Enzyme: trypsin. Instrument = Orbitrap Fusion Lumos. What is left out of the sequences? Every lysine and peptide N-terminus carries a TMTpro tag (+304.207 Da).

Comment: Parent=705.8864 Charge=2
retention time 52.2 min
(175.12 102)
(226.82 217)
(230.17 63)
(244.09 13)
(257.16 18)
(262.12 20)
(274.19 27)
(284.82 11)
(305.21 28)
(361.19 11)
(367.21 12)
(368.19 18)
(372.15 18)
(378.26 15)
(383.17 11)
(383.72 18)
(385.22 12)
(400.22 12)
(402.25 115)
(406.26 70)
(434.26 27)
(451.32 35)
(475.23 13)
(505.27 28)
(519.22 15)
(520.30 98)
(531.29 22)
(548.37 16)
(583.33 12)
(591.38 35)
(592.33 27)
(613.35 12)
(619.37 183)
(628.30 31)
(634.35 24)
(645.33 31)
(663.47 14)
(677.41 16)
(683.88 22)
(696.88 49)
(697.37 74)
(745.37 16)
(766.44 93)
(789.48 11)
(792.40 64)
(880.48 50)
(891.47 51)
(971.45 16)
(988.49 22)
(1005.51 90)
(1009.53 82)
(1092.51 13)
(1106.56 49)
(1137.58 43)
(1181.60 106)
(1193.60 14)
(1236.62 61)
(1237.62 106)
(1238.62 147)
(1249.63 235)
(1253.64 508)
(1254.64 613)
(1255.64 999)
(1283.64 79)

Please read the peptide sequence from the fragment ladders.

Precursor m/z 705.8864 at 2+ works out to 1409.758 Da neutral mass.

y series (read from the C-terminus; start 19.018, water plus a proton):
y1 175.12: +156.10 = R
y2 274.19: +99.07 = V
y3 402.25: +128.06 = Q
y4 531.29: +129.04 = E
y5 645.33: +114.04 = N
y6 792.40: +147.07 = F
y7 891.47: +99.07 = V
y8 1005.51: +114.04 = N
Delta mass, final y ion to intact peptide (MH+): 405.26 = T with the terminal +304.21

We read the b series from the N-terminus, starting from a proton (1.007):
b1 406.26: +405.25 = T with the terminal +304.21
b2 520.30: +114.04 = N
b3 619.37: +99.07 = V
b4 766.44: +147.07 = F
b5 880.48: +114.04 = N
b6 1009.53: +129.05 = E
b7 1137.58: +128.05 = Q
From: last b ion; to: whole peptide (MH+ - H2O); difference: 255.17 = a gap that may be R + V (this step gives no order)

Calculated mass 1409.759 Da; matched peptide TNVFNEQVR.

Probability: 0.99
Assignments: b3 (619.37); y3 (402.25); y1 (175.12); b2 (520.30); b4 (766.44); y8 (1005.51); b6 (1009.53); precursor-NH3++ (697.37); b1 (406.26); y6 (792.40); y7 (891.47); b5 (880.48); precursor-H2O++ (696.88); b7 (1137.58); a3 (591.38); y5-NH3 (628.30); y5 (645.33); tag ion (305.21); y2 (274.19); y4 (531.29); y8-NH3 (988.49); y2-NH3 (257.16); int. NEQ (372.15); a1 (378.26); int. FNEQ (519.22); int. NVFN (475.23); y3-NH3 (385.22); int. NVF (361.19)